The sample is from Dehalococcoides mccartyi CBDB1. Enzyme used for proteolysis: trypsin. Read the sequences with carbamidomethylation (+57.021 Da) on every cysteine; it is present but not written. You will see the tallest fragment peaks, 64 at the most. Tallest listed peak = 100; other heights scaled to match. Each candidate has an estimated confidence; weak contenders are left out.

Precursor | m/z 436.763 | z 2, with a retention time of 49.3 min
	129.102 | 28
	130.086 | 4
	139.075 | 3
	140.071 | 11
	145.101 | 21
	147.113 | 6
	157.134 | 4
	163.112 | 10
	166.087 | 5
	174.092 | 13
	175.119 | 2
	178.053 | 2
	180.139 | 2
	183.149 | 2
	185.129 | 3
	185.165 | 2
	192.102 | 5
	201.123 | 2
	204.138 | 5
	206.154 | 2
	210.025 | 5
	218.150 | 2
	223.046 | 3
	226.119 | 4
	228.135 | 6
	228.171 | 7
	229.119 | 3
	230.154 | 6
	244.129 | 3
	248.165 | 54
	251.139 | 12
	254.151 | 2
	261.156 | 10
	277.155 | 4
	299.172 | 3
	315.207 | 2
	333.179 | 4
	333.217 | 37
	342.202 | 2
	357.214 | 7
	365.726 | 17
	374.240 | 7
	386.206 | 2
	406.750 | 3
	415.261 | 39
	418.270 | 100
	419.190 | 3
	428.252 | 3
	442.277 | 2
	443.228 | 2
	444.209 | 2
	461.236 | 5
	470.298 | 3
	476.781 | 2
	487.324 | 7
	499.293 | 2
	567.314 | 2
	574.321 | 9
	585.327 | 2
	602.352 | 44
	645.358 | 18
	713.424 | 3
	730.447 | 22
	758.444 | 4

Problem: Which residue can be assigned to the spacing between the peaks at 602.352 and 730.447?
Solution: Observed difference: 128.095. Matching residue: lysine (K). Residue mass: 128.095.

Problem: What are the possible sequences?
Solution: [Carbamyl]-VKDILNK (prob. 90%)

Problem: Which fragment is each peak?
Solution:
m/z 129.102: y1-H2O
m/z 130.086: y1-NH3
m/z 147.113: y1
m/z 244.129: y2-NH3
m/z 254.151: b2-NH3
m/z 261.156: y2
m/z 342.202: int(DIL)
m/z 357.214: y3-NH3
m/z 365.726: y6++
m/z 374.240: y3
m/z 386.206: b3
m/z 428.252: parent-NH3++
m/z 470.298: y4-NH3
m/z 487.324: y4
m/z 499.293: b4
m/z 585.327: y5-NH3
m/z 602.352: y5
m/z 713.424: y6-NH3
m/z 730.447: y6

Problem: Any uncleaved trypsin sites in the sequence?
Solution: 1 skipped, after K2.

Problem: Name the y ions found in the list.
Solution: y1, y2, y3, y4, y5 and y6.